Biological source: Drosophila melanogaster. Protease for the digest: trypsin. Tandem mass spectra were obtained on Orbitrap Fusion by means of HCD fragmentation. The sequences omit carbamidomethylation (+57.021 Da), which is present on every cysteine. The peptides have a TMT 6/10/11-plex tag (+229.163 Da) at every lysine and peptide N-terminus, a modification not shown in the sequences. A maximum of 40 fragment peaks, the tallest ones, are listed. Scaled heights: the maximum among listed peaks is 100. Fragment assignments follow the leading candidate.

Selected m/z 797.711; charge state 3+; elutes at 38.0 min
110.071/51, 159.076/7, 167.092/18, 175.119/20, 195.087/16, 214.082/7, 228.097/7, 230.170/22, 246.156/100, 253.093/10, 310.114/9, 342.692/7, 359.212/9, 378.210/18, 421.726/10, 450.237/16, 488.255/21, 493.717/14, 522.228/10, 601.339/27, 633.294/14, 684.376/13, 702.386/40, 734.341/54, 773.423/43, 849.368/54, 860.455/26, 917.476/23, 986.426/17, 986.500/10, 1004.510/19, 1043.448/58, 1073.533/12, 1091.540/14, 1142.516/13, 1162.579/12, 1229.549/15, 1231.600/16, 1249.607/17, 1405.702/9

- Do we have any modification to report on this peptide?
  The answer is no.

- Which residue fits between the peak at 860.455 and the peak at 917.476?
  Subtraction gives 57.021, which matches the residue mass of glycine (G) (57.021).

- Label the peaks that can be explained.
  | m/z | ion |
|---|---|
| 175.119 | y(1) +R |
| 246.156 | y(2) +A |
| 633.294 | y(6) |
| 734.341 | y(7) +T |
| 849.368 | y(8) +D |
| 986.426 | y(9) +H |
| 493.717 | y(9)++ |
| 1043.448 | y(10) +G |
| 522.228 | y(10)++ |
| 1142.516 | y(11) +V |
| 1229.549 | y(12) +S |
| 359.212 | b(1) +E |
| 488.255 | b(2) +E |
| 601.339 | b(3) +L |
| 702.386 | b(4) +T |
| 773.423 | b(5) +A |
| 860.455 | b(6) +S |
| 917.476 | b(7) +G |
| 1004.510 | b(8) +S |
| 1091.540 | b(9) +S |
| 1162.579 | b(10) +A |
| 1249.607 | b(11) +S |
| 1405.702 | b(13) +VG |
| 684.376 | b(4)-H2O |
| 986.500 | b(8)-H2O |
| 1073.533 | b(9)-H2O |
| 1231.600 | b(11)-H2O |
| 159.076 | int. AS |
| 167.092 | int. GH-CO |
| 195.087 | int. GH |
| 253.093 | int. HD |
| 310.114 | int. GHD |
| 110.071 | imm H |
| 230.170 | whole tag |

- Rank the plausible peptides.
  EELTASGSSASVGHDTSANDAR, very high

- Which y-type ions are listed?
  y1, y2, y6, y7, y8, y9, y10, y11 and y12.